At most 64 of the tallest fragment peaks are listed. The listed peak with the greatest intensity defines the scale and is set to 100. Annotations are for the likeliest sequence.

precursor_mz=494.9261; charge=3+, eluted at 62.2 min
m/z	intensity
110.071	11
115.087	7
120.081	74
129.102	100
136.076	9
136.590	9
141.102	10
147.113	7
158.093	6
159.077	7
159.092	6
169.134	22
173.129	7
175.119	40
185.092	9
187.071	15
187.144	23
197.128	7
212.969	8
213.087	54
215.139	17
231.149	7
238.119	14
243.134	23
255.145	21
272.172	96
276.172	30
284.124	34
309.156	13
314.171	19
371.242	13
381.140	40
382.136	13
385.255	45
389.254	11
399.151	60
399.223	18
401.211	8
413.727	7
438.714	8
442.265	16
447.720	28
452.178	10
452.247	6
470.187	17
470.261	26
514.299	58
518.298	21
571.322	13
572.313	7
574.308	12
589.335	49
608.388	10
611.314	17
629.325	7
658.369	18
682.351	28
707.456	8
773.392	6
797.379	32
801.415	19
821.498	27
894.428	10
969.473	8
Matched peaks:
175.119,y1 +R
272.172,y2 +P
136.590,y2++
385.255,y3 +L
514.299,y4 +E
611.314,y5 +D[Dehydrated]
682.351,y6 +A
797.379,y7 +D
894.428,y8 +P
447.720,y8++
276.172,b2 +FK
389.254,b3 +L
518.298,b4 +E
589.335,b5 +A
801.415,b7 +PD
401.211,b7++
969.473,b9 +AD[Dehydrated]
158.093,y1-NH3
255.145,y2-NH3
438.714,y8-H2O++
371.242,b3-H2O
571.322,b5-H2O
572.313,b5-NH3
159.077,int DA-CO
185.092,int PD-CO
187.071,int DA
213.087,int PD
215.139,int LE-CO
243.134,int LE
284.124,int APD
314.171,int LEA
381.140,int PDAD[Dehydrated]
442.265,int KLEA
120.081,Imm-F
Ranking: {"FKLEAPDAD[Dehydrated]ELPR": "85%"}
Modifications: dehydration on D9; Formula: C67H103N17O21; Share of listed intensity explained: 64%; Source protein: Aconitate hydratase, mitochondrial (ACO2, P20004); Position in protein: 522-534; Observed mass: 1481.756 Da; Stretches of unproven order: F1-K2

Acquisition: Organism: Bos taurus. Sample conditions: strain: German Holstein; material: kidney cortex and medulla; medium: total mixed ration, 15% crude protein. Digest: trypsin. Acquired on Q Exactive HF.